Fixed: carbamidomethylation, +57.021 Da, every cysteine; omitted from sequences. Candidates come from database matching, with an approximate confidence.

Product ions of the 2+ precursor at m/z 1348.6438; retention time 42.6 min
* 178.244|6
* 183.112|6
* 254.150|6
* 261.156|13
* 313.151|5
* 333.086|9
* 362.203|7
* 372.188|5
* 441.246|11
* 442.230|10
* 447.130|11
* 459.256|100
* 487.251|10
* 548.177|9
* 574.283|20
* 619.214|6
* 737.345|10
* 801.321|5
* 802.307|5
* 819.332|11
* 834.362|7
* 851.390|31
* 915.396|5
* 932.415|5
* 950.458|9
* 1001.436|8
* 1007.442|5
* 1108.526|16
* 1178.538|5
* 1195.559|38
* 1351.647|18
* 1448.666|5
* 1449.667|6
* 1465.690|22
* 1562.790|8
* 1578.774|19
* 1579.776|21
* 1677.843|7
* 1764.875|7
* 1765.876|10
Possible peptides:
  VTATNCGDLSVINGVSGTVNYDPTNK: very high, 99%
Calculated mass: 2695.2759 Da | Mass error: -1.1 ppm | Intensity explained: 93% | Bonds covered: 16 of 25 | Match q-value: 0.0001
Peak labels:
m/z 459.256: y4
m/z 1195.559: y11
m/z 851.390: y7
m/z 1465.690: y14
m/z 1579.776: y15 M+1
m/z 574.283: y5
m/z 1578.774: y15
m/z 1351.647: y13
m/z 1108.526: y10
m/z 261.156: y2
m/z 441.246: y4-H2O
m/z 819.332: b8
m/z 447.130: int(NCGD)
m/z 1765.876: y17 M+1
m/z 737.345: y6
m/z 442.230: y4-NH3
m/z 487.251: b5
m/z 950.458: y8
m/z 333.086: int(CGD)
m/z 1001.436: b10-H2O
m/z 362.203: y3
m/z 1764.875: y17
m/z 1677.843: y16
m/z 834.362: y7-NH3
m/z 254.150: b3-H2O
m/z 1449.667: y14-NH3 M+1
m/z 183.112: b2-H2O
m/z 372.188: int(GTVN)
m/z 1448.666: y14-NH3
m/z 801.321: b8-H2O
m/z 1178.538: y11-NH3
m/z 802.307: b8-NH3
m/z 313.151: int(PTN)
m/z 915.396: b9-NH3
m/z 932.415: b9

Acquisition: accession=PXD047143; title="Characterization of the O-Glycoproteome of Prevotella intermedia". Sampled organism(s): Prevotella intermedia ATCC 25611 = DSM 20706. Recorded for this sample: strain: ATCC 25611. Protease used: trypsin. Spectra from Orbitrap Fusion Lumos.